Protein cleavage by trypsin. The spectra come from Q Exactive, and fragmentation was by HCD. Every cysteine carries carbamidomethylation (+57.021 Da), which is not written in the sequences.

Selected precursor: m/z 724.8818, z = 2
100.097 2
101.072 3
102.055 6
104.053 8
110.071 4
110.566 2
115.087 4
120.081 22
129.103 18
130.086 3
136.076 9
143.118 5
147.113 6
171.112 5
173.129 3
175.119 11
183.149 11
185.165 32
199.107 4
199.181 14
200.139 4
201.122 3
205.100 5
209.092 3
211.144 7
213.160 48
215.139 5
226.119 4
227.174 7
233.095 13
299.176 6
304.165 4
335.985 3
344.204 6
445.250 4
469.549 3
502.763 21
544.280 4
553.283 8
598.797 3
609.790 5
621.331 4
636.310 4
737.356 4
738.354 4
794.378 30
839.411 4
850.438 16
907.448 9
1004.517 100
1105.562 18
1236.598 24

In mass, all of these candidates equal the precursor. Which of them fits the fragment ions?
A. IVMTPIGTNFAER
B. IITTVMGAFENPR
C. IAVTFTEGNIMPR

A, which is IVMTPIGTNFAER. Ion types: b and y; matched: 13 for A, 2 for B and 1 for C.

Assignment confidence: 99%
Peak assignments:
- 102.055: immonium E
- 104.053: immonium M
- 120.081: immonium F
- 143.118: int(IG-CO)
- 171.112: int(IG)
- 175.119: y1
- 183.149: int(PI-CO)
- 185.165: a2
- 199.107: int(TP)
- 205.100: int(MT-CO)
- 211.144: int(PI)
- 213.160: b2
- 233.095: int(MT)
- 304.165: y2
- 344.204: b3
- 445.250: b4
- 502.763: y9^2
- 544.280: y10-H2O^2
- 553.283: y10^2
- 636.310: y5
- 737.356: y6
- 794.378: y7
- 1004.517: y9
- 1105.562: y10
- 1236.598: y11